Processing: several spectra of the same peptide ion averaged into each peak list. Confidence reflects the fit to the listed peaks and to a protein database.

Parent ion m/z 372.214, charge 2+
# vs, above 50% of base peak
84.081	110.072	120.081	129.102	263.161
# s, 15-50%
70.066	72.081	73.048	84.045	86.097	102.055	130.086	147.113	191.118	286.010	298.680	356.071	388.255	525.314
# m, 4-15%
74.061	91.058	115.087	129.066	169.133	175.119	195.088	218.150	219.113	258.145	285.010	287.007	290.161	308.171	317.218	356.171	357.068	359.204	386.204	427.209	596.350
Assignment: FAHAVAK, 0.99
Formula: C35H54N10O8; Theoretical neutral mass: 742.4126 Da; Backbone bonds with an ion: 6 of 6; Protein's organism: Escherichia coli; Stretches of unproven order: none
Assignments: 72.081 [immonium V]; 84.081 [immonium K-NH3]; 110.072 [immonium H]; 120.081 [immonium F]; 129.102 [y1-H2O+]; 130.086 [y1-NH3+]; 147.113 [y1+]; 191.118 [a2+]; 218.150 [y2+]; 219.113 [b2+]; 263.161 [y5++]; 298.680 [y6++]; 308.171 [internal HAV]; 317.218 [y3+]; 356.171 [b3+]; 388.255 [y4+]; 427.209 [b4+]; 525.314 [y5+]; 596.350 [y6+]

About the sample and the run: The specimen is from Escherichia coli. Fragmentation | HCD.